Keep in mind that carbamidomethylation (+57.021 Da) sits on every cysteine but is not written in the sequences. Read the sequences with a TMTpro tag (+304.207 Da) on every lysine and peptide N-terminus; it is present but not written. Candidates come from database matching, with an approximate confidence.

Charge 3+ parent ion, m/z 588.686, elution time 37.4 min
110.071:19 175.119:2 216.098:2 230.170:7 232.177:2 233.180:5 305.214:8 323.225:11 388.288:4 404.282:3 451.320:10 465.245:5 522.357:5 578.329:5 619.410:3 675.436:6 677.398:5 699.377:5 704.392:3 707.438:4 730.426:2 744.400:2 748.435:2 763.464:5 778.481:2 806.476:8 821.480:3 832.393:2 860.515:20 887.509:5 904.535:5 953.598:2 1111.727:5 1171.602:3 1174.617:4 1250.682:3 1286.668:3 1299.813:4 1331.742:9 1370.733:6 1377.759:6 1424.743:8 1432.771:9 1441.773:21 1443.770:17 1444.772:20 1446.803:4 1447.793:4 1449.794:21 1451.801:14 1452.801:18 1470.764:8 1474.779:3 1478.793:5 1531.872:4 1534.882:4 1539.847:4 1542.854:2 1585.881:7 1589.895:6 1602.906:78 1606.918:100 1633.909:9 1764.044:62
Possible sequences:
1) CLVARPPSQK, 0.90
Matched intensity: 21%
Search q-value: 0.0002
Protein match: Amyloid beta precursor protein binding family B member 2 (Apbb2, A0A8I6A9I8)
Protein positions: 712-721
Order not shown by the fragments: P7-Q9
Fragment annotation:
451.320 y1
763.464 y4
860.515 y5
1299.813 y9
465.245 b1
578.329 b2
677.398 b3
748.435 b4
904.535 b5
730.426 b4-H2O
887.509 b5-NH3
1764.044 precursor
305.214 tag ion

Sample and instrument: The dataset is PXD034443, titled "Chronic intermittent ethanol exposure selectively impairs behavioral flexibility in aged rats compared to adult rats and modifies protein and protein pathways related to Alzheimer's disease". The origin of the sample is Rattus norvegicus. Conditions of this sample: material: hippocampus; time: aged (70 weeks old at start); tmt mix: ethanol gavage and water gavage rats; fraction: 16. Protein cleavage by trypsin. Analysis was carried out on Q Exactive HF.